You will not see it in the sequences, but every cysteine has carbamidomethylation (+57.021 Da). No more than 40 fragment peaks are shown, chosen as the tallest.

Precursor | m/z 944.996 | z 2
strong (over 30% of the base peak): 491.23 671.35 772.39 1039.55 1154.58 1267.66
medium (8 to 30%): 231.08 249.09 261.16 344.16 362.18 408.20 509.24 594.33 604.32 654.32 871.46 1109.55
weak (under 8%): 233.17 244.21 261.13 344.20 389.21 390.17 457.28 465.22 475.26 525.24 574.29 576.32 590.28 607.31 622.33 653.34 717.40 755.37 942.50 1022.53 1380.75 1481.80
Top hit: FLM[Oxidation]TILDPAVTPGQNQK
Estimated confidence: 99%
Share of listed intensity explained: 92%
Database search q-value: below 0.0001
Taxon: Entamoeba histolytica
Marked peaks: [(389.21, "y3"), (574.29, "y5"), (671.35, "y6"), (772.39, "y7"), (871.46, "y8"), (942.50, "y9"), (1039.55, "y10"), (1154.58, "y11"), (1267.66, "y12"), (1380.75, "y13"), (1481.80, "y14"), (261.16, "b2"), (408.20, "b3"), (509.24, "b4"), (622.33, "b5"), (654.32, "y6-NH3"), (755.37, "y7-NH3"), (1022.53, "y10-NH3"), (344.20, "b3-CH4SO"), (491.23, "b4-H2O"), (604.32, "b5-H2O"), (717.40, "b6-H2O"), (233.17, "a2"), (594.33, "a5"), (231.08, "internal-M[Oxidation]T-H2O"), (249.09, "internal-M[Oxidation]T"), (261.13, "internal-LM[Oxidation]"), (344.16, "internal-LM[Oxidation]T-H2O"), (362.18, "internal-LM[Oxidation]T"), (475.26, "internal-LM[Oxidation]TI"), (525.24, "internal-PGQNQ")]

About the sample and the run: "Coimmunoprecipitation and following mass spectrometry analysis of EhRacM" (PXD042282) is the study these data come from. Source organism: Entamoeba histolytica HM-1:IMSS. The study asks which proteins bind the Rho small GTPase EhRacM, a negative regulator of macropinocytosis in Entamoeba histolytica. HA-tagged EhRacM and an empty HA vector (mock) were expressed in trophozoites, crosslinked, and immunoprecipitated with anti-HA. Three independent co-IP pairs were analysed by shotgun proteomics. Experimental condition: strain: HM-1:IMSS; material: trophozoites; genotype: HA-EhRacM overexpression; treatment: DSP crosslinking; medium: BIS medium; extract: anti-HA co-immunoprecipitation eluate. Proteolysis: trypsin. What were the spectra measured on? Orbitrap Fusion Lumos.